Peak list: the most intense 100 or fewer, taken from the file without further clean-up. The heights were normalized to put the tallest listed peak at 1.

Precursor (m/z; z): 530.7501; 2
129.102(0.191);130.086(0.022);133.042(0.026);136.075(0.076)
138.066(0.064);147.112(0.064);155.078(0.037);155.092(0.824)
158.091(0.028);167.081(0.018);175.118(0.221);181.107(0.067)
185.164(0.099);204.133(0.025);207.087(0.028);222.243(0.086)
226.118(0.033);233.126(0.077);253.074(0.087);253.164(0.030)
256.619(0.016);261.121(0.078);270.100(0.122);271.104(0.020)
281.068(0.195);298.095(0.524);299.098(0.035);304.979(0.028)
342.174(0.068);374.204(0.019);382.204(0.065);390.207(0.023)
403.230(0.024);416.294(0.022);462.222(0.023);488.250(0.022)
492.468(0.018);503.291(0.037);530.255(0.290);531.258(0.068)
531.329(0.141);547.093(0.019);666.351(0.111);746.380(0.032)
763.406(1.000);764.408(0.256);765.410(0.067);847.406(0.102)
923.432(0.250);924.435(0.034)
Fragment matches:
mz,ion
175.118,y1+ +R
390.207,y3+ +NT
503.291,y4+ +I
666.351,y5+ +Y
763.406,y6+ +P
382.204,y6++
923.432,y7+ +C[+57.0215]
462.222,y7++
298.095,b2+ +HC[+57.0215]
158.091,y1-NH3+
746.380,y6-NH3+
270.100,a2+
233.126,internal-PY-CO
261.121,internal-PY
374.204,internal-PYI
488.250,internal-PYIN
133.042,immonium C(cam)
136.075,immonium Y
271.104,a2+ M+1
299.098,b2+ M+1
764.408,y6+ M+1
765.410,y6+ M+2
924.435,y7+ M+1
Best candidate: HC[+57.0215]PYINTR, probability 99%
PTMs: carbamidomethylation on C2
Elemental formula: C45H69N15O13S
Calculated monoisotopic mass: 1059.4920 Da
Precursor error: -6.0 ppm
Backbone bonds with an ion: 6 of 7
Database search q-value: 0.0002
Order not fixed by the main ion series: N6-T7

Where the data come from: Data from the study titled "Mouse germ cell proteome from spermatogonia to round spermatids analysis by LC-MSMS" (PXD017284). Derived from Mus musculus. Proteolytic enzyme: trypsin. MS instrument: Q Exactive HF | fragmentation: HCD.